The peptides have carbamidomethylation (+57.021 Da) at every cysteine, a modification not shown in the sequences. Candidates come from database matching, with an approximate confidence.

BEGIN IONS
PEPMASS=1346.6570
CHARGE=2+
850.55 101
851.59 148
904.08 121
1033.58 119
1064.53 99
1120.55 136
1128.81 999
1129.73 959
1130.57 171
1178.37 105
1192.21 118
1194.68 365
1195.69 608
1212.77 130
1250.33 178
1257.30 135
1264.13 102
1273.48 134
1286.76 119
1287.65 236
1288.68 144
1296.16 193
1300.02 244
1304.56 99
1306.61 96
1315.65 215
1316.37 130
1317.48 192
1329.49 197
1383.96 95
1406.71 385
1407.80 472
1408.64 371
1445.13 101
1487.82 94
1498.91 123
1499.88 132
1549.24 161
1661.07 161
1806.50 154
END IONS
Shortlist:
#1 SSYVPPEILSNVPDPGAM(+15.99)AAATWFR (prob. 0.60)
Precursor neutral mass: 2691.299 Da
Fragment matches:
m/z 1128.81: y21(2+)
m/z 1406.71: y13
m/z 1194.68: y11
m/z 1499.88: b14 M+1
m/z 1498.91: b14
m/z 1286.76: b12
m/z 1178.37: y22(2+)
m/z 1383.96: b13

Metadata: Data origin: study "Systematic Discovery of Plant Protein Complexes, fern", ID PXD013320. This sample is of Ceratopteris richardii origin. The sample: run type: fraction series; material: frond extract; extract: native extract, size exclusion chromatography. Protein digestion was performed with trypsin. Spectra from Orbitrap Fusion. Low-resolution MS/MS; allow 0.5 m/z on fragment masses.